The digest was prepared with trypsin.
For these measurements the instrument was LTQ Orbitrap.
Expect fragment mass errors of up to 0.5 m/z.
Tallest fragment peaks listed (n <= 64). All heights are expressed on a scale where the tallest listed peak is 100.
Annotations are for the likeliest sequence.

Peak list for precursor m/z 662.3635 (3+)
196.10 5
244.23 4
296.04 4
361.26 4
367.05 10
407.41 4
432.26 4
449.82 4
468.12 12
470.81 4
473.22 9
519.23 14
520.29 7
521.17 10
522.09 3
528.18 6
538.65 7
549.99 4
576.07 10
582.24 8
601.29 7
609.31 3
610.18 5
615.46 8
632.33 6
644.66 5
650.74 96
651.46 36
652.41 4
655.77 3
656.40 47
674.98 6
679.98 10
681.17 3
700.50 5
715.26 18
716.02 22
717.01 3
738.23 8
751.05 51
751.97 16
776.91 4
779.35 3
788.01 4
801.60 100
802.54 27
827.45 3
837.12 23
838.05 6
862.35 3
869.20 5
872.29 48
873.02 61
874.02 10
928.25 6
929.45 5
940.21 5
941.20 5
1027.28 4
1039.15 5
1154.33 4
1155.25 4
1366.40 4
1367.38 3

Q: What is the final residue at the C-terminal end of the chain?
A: Lysine, symbol K.

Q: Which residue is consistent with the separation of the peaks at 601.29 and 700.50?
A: It works out to 99.21, which fits valine (V) (residue mass 99.07).

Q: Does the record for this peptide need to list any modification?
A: Negative.

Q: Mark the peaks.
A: 244.23: y2, 473.22: y5, 601.29: y6, 700.50: y7, 407.41: y8++, 549.99: y11++, 615.46: y12++, 679.98: y13++, 715.26: y14++, 751.05: y15++, 801.60: y16++, 837.12: y17++, 872.29: y18++, 582.24: y18+++, 468.12: b5-NH3, 609.31: b7-H2O, 738.23: b8-H2O, 470.81: b10-H2O++, 367.05: y11+++ or b4-NH3, 656.40: precursor-H2O+++

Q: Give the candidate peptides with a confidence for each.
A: {"QIAATAAEMAVDLVKGTAPK": 0.99}

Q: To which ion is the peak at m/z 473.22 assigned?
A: Assignment for m/z 473.22: y5, i.e. the last 5 residues (GTAPK), charge 1+.